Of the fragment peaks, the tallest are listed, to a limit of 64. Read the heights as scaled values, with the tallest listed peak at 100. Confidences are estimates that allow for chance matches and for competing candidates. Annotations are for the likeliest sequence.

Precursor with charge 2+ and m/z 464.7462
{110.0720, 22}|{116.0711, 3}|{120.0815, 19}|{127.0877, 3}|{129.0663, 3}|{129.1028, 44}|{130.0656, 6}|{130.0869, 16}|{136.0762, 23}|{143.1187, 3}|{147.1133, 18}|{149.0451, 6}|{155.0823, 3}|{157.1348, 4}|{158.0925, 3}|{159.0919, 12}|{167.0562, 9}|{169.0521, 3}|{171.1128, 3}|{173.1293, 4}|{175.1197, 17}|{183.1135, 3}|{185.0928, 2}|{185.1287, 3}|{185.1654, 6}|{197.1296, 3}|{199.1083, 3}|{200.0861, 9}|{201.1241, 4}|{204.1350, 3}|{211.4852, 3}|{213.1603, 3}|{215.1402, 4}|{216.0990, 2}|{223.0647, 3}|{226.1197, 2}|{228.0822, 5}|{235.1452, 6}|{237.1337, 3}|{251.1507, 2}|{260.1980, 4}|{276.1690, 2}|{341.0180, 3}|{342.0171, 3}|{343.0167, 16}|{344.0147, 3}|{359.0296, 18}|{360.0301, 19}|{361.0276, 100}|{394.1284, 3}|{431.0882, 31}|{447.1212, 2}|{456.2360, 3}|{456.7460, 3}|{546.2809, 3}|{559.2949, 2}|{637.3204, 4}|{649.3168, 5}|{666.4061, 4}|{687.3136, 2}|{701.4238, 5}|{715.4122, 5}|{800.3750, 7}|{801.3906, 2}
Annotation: y1 +K at 147.1133 | y2 +L at 260.1980 | y5 +DDF at 637.3204 | y6 +Y at 800.3750 | y1-H2O at 129.1028 | y1-NH3 at 130.0869 | p-NH3++ at 456.2360 | Imm-F at 120.0815 | Imm-Y at 136.0762
Ranking:
#1 KYDDFLK | 0.60
Observed mass: 927.478 Da

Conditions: Sample from Homo sapiens. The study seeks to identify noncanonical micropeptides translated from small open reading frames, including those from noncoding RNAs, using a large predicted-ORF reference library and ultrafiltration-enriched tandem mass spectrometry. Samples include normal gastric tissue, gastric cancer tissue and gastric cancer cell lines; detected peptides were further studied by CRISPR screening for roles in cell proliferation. Peptides were generated by digestion with trypsin. Fragmentation was carried out by HCD, with Orbitrap Fusion Lumos as the instrument.